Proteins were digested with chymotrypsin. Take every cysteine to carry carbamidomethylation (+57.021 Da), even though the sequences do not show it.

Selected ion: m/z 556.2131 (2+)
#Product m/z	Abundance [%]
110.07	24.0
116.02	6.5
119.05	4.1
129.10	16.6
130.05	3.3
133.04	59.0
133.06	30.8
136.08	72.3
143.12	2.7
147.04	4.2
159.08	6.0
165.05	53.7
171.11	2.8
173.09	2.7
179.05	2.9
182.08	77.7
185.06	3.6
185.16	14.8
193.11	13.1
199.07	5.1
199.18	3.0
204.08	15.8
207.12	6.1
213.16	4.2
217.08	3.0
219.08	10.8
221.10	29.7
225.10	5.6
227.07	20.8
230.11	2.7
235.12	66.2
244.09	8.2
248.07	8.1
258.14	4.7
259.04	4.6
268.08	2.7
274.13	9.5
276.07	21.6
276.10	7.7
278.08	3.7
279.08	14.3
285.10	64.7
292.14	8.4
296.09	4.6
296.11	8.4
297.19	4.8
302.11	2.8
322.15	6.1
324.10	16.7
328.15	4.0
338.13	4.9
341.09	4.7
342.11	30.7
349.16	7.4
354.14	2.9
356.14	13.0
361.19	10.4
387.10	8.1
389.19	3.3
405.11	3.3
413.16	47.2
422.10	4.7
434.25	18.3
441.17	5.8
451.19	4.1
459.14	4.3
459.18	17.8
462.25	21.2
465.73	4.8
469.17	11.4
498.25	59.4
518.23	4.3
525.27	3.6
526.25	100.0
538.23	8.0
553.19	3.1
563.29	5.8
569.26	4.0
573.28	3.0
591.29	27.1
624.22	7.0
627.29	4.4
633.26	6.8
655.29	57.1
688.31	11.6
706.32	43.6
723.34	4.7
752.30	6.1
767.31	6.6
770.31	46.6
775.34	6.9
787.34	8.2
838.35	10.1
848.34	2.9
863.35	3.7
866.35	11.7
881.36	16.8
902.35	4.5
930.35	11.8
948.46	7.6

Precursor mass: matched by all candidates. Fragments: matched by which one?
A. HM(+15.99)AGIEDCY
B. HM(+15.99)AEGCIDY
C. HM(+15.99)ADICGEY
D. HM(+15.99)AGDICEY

HM(+15.99)AGIEDCY, listed as A. Series b and y, matched ions: 10 for A, 4 for B, 4 for C and 5 for D.

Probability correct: 99%
Ion assignments:
- 526.25: b5
- 182.08: y1
- 136.08: Y immonium
- 285.10: b2
- 498.25: a5
- 133.04: C(cam) immonium
- 655.29: b6
- 413.16: b4
- 770.31: b7
- 706.32: b7-CH4SO
- 342.11: y2
- 221.10: b2-CH4SO
- 591.29: b6-CH4SO
- 110.07: H immonium
- 462.25: b5-CH4SO
- 324.10: y2-H2O
- 356.14: b3
- 930.35: b8
- 866.35: b8-CH4SO
- 292.14: b3-CH4SO
- 387.10: EDC-H2O internal
- 276.10: M(+15.99)AG internal
- 349.16: b4-CH4SO
- 752.30: b7-H2O
- 338.13: b3-H2O
- 902.35: a8
- 627.29: a6
- 328.15: b6(2+)
- 405.11: EDC internal
- 389.19: M(+15.99)AGI internal